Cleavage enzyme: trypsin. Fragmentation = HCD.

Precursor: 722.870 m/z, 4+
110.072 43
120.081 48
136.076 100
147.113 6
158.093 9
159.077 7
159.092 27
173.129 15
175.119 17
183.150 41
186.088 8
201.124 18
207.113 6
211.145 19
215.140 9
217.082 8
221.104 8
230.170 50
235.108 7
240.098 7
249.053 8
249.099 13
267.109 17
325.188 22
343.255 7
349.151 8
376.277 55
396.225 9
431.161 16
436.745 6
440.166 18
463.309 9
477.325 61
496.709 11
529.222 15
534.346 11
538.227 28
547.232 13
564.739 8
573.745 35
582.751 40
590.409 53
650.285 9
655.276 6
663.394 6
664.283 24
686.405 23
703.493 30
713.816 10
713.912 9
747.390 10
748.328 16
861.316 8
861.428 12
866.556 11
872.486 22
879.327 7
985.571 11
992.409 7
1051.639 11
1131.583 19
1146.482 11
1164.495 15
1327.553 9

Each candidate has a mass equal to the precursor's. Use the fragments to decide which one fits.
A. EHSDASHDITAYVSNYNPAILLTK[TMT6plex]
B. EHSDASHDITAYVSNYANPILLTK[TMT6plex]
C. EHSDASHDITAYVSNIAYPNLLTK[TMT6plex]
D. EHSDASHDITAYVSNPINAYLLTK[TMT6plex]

Answer: D, EHSDASHDITAYVSNPINAYLLTK[TMT6plex].

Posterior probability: 99%
Peak labels:
110.07 imm(H)
136.08 imm(Y)
158.09 int(NA-CO)
159.08 int(AS)
183.15 int(PI-CO)
186.09 int(NA)
207.11 int(AY-CO)
211.15 int(PI)
215.14 int(IT)
230.17 cleaved tag
235.11 int(AY)
249.10 b2-H2O
267.11 b2
325.19 int(NPI)
349.15 int(NAY)
376.28 y1
396.23 int(PINA)
431.16 b8-H2O++
440.17 b8++
477.33 y2
496.71 b9++
538.23 b10-H2O++
547.23 b10++
573.75 b11-H2O++
582.75 b11++
590.41 y3
655.28 b12-H2O++
664.28 b12++
703.49 y4
713.82 b13++
748.33 b14-H2O++
861.32 b8-H2O
866.56 y5
879.33 b8
992.41 b9
1051.64 y7
1146.48 b11-H2O
1164.50 b11
1327.55 b12